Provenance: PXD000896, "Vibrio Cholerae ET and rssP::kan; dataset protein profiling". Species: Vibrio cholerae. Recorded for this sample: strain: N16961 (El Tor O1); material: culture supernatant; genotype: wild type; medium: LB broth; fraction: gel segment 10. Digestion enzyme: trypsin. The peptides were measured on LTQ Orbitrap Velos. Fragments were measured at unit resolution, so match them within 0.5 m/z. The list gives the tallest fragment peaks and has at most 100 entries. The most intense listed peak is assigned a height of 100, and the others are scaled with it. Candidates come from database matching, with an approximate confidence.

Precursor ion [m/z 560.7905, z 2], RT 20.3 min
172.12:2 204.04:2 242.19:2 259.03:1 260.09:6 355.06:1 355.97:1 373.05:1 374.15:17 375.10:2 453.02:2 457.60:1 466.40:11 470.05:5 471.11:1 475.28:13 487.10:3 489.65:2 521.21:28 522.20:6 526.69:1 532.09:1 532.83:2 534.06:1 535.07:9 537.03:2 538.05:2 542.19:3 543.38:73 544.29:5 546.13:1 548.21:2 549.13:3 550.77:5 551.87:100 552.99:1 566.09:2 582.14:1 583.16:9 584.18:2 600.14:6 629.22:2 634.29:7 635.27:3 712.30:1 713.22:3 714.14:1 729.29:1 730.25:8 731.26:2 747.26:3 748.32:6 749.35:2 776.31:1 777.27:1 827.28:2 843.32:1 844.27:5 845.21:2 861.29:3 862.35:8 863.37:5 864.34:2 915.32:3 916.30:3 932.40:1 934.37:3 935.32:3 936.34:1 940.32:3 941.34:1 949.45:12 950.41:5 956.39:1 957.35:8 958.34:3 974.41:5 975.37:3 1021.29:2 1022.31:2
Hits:
#1 GNSNNLFNIK - confident, 99%
Modifications: none; Calculated mass: 1119.5673 Da; Share of listed intensity explained: 64%; Bonds covered: 8 of 9
Fragment ions: 551.87 precursor-H2O²⁺, 521.21 y4, 374.15 y3, 475.28 y8²⁺, 949.45 y8, 466.40 y8-H2O²⁺, 583.16 b6-NH3, 957.35 b9-NH3, 862.35 y7, 730.25 b7-NH3, 634.29 y5, 748.32 y6, 522.20 y4 iso1, 600.14 b6, 260.09 y2, 974.41 b9, 863.37 y7 iso1, 470.05 b5-NH3, 950.41 y8 iso1, 844.27 b8-NH3, 958.34 b9-NH3 iso1, 861.29 b8, 975.37 b9 iso1, 635.27 y5 iso1, 747.26 b7, 487.10 b5, 375.10 y3 iso1, 749.35 y6 iso1, 242.19 y2-H2O, 845.21 b8-NH3 iso1, 584.18 b6-NH3 iso1, 471.11 b5-NH3 iso1